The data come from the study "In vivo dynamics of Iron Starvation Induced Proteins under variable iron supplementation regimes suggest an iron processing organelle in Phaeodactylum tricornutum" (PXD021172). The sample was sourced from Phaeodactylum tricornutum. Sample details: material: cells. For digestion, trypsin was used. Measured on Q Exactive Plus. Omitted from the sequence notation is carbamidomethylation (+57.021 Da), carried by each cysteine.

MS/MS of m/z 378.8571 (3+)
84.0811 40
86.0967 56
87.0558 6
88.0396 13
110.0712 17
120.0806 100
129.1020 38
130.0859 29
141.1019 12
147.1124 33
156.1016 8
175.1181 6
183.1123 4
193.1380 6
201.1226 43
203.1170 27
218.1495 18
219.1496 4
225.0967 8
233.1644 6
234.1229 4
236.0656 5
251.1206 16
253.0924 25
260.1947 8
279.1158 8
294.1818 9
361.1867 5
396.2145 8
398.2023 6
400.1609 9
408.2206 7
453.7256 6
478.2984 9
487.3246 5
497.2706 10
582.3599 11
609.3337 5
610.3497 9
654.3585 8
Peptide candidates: {"DIDHFVNFK": "firm, 99%"}
Elemental formula: C53H75N13O15; Monoisotopic mass: 1133.5506 Da; Share of listed intensity explained: 71%; Backbone bonds with an ion: 6 of 8; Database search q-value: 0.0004; Protein match: Carboxypeptidase (PHATR_18551, B5Y4V6); Protein positions: 213-221; Observed mass: 1133.549 Da; Residues the ladder does not order: D1-I2, F5-V6
Fragment ions: 84.0811: immonium K-NH3, 86.0967: immonium L/I, 87.0558: immonium N, 88.0396: a1, 110.0712: immonium H, 120.0806: immonium F, 129.1020: y1-H2O, 130.0859: y1-NH3, 147.1124: y1, 201.1226: a2, 225.0967: int(DH-CO), 253.0924: int(DH), 294.1818: y2, 361.1867: int(FVN), 396.2145: y6++, 400.1609: int(DHF), 408.2206: y3, 453.7256: y7++, 654.3585: y5